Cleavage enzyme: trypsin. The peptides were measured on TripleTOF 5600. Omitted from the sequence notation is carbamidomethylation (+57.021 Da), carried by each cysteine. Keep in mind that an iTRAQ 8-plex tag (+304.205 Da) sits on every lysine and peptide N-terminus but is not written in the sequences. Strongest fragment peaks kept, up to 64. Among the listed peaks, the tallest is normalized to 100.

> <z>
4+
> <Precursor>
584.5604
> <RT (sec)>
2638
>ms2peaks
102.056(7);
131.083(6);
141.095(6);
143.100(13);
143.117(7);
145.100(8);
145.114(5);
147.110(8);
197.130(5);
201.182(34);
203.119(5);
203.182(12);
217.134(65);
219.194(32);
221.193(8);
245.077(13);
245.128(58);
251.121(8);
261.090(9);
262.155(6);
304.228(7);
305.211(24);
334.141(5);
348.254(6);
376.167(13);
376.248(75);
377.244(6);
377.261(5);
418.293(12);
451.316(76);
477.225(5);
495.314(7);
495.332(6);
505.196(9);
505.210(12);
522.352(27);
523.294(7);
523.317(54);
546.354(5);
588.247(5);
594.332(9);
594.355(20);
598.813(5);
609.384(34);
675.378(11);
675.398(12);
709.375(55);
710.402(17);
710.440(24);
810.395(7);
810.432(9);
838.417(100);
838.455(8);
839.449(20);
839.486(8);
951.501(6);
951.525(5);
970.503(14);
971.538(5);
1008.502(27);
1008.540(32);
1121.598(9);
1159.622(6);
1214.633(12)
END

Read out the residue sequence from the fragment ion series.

Since the precursor at m/z 584.5604 has charge 4+, its neutral mass is 2334.212 Da.

y series, read from the C-terminus, starting from water plus a proton (19.018):
y1 451.316: +432.298 = K(+304.21)
y2 522.352: +71.036 = A
y3 609.384: +87.032 = S
y4 710.440: +101.056 = T
y5 839.486: +129.046 = E
y(n) 1214.633: +375.147 = an unresolved gap
From: last y ion; to: whole peptide (MH+); difference: 1120.59 = an unresolved gap

We read the b series from the N-terminus, starting from a proton (1.007):
b1 376.248: +375.241 = A with the terminal +304.21
b2 523.317: +147.069 = F
b3 594.355: +71.038 = A
b4 709.375: +115.020 = D
b5 838.417: +129.042 = E
b6 951.501: +113.084 = L/I
b7 1008.540: +57.039 = G

Across the two ladders, b 1008.540 to the complement of y 1214.633: 113.05 = L/I

The steps fix AFADELGL<gap 375.147>ETSAK, where a mass stands for residues that they leave open. I and L are not distinguished.

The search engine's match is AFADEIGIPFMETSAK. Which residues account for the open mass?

375.147: PFM, 375.162 by calculation
Whole peptide: calculated 2334.239 Da, measured 2334.212.

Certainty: 99%
Labelled peaks:
217.134	PF-28 internal
245.077	DE internal
245.128	PF internal
261.090	ME internal
305.211	cleaved tag
334.141	FAD internal
348.254	a1
376.167	PFM internal
376.248	b1
451.316	y1
495.332	a2
505.210	PFME internal
522.352	y2
523.317	b2
594.355	b3
598.813	y8-18^2
609.384	y3
709.375	b4
710.440	y4
838.417	b5
839.486	y5
951.501	b6
970.503	y6
1008.540	b7
1121.598	b8
1214.633	y8